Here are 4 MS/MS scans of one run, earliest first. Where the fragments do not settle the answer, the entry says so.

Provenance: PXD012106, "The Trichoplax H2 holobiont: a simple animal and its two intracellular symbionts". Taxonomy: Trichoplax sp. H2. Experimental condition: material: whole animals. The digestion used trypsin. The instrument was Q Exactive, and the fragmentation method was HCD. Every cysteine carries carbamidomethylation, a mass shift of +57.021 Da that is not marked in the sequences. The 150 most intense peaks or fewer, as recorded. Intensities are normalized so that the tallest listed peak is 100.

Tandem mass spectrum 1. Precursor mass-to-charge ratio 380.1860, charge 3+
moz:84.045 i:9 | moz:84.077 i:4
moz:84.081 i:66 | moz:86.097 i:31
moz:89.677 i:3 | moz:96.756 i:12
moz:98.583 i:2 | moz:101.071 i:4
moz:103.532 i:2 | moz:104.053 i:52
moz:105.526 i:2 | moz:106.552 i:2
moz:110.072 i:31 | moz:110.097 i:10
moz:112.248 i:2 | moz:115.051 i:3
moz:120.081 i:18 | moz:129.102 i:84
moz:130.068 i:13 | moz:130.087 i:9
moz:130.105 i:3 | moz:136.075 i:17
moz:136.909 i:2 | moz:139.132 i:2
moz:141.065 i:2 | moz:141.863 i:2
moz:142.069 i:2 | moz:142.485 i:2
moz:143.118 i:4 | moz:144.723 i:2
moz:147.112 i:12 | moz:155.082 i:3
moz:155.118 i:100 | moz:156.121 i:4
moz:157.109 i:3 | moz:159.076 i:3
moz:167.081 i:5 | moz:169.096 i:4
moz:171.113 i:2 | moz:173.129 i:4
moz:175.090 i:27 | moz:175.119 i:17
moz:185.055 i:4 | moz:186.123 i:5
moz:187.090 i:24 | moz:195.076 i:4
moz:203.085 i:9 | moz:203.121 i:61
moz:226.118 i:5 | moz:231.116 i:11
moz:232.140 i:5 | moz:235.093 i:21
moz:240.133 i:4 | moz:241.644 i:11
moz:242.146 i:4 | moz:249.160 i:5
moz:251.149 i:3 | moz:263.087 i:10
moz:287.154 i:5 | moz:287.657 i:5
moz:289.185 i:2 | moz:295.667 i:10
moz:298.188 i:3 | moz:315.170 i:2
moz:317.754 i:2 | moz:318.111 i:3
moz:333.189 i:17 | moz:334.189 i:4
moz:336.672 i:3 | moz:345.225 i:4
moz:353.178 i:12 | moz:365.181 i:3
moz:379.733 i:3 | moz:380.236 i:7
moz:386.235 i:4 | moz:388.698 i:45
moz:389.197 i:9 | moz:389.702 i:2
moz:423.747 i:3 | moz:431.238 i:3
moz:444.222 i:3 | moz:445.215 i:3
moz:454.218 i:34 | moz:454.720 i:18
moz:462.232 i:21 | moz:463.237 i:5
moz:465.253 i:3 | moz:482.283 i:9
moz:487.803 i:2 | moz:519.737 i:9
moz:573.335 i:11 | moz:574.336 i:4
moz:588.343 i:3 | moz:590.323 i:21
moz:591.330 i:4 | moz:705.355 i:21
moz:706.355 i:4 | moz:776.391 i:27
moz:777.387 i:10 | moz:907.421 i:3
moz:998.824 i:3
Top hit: VMMADKETGR via the M+1 peak, 99%
PTMs: none | Protein match: Solute carrier family 25 member 43 (TRIADDRAFT_36034, B3RW99)
Ion assignments: 84.081 is K-NH3 immonium, 203.121 is a2, 104.053 is M immonium, 388.698 is y7^2, 454.218 is y8^2, 776.391 is y7, 705.355 is y6, 462.232 is y4, 590.323 is y5, 454.720 is y8^2 iso1, 333.189 is y3, 175.119 is y1, 353.178 is y6^2, 231.116 is b2, 295.667 is y5^2, 389.197 is y7^2 iso1, 84.045 is E-H2O immonium, 519.737 is y9^2, 287.154 is y5-NH3^2, 287.657 is y5-NH3^2 iso1, 232.140 is y2, 463.237 is y4 iso1, 706.355 is y6 iso1, 591.330 is y5 iso1, 334.189 is y3 iso1, 445.215 is y8-H2O^2, 444.222 is y4-H2O, 318.111 is int. MAD, 907.421 is y8, 157.109 is y1-H2O, 389.702 is y7^2 iso2

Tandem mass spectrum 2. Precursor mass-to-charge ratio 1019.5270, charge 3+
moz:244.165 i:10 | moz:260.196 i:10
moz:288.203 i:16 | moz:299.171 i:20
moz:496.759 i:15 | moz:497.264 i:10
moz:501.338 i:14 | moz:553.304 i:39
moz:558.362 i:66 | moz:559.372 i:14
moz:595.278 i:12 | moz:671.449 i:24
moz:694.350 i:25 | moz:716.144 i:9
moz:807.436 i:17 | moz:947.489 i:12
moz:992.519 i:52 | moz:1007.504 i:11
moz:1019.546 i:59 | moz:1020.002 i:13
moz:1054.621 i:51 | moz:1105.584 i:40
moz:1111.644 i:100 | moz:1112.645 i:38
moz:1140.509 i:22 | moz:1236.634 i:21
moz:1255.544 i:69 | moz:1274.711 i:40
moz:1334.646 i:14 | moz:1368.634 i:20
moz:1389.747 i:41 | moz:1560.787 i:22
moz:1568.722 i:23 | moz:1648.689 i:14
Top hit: LTNHEVLGQLMTSAGNDYGPNTALGGALIK via the M+1 peak, 99%
PTMs: none | Protein match: Uncharacterized protein (TRIADDRAFT_37214, B3RPD7)
Ion assignments: 1111.644 is y12, 558.362 is y6, 992.519 is b9, 1054.621 is y11, 1389.747 is y14, 1105.584 is b10, 1274.711 is y13, 553.304 is b10^2, 1112.645 is y12 iso1, 694.350 is b6, 671.449 is y7, 1560.787 is y16, 1236.634 is b11, 299.171 is int. LGQ, 807.436 is b7, 496.759 is b9^2, 501.338 is y5, 595.278 is b5, 260.196 is y2, 497.264 is b9^2 iso1

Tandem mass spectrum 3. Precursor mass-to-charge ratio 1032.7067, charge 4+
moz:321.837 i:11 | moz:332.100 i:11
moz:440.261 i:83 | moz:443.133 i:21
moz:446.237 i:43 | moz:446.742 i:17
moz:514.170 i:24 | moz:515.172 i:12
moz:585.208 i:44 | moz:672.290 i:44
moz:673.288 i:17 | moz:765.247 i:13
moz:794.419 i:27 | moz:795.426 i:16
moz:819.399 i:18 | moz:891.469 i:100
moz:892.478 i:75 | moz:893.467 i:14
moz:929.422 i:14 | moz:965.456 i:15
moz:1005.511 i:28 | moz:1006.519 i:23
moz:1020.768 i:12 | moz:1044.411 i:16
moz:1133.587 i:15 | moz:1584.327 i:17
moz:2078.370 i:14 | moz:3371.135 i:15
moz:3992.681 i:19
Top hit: QTDKSEPCDLMFFGSDDNFEN[Deamidated]IMTGLQNPPVEFFR via the M+1 peak, 40%; QTDKSEPCDLMFFGSDDN[Deamidated]FENIMTGLQNPPVEFFR via the M+1 peak, 10%; QTDKSEPCDLMFFGSDDNFENIMTGLQNPPVEFFR via the M+2 peak, 5%
Ion assignments, taking the likeliest candidate: 891.469 is y7, 892.478 is y7 iso1, 672.290 is b6-NH3, 446.237 is y7^2, 1005.511 is y8, 794.419 is y6, 1006.519 is y8 iso1, 673.288 is b6-NH3 iso1, 446.742 is y7^2 iso1, 1044.411 is b18^2, 795.426 is y6 iso1, 1133.587 is y9

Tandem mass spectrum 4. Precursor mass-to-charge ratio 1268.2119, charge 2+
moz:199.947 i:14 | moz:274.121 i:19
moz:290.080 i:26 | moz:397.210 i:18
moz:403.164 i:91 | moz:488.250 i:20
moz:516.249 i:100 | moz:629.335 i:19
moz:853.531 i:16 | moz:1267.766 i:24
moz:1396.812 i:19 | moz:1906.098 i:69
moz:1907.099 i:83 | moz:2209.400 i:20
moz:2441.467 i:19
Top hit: ICELLPEVAINPDVIESLIGVLK via the M+1 peak, 60%
Ion assignments: 516.249 is b4, 403.164 is b3, 1907.099 is y18 iso1, 1906.098 is y18, 290.080 is int. CE, 629.335 is b5, 1396.812 is y13, 274.121 is b2, 397.210 is int. PEVA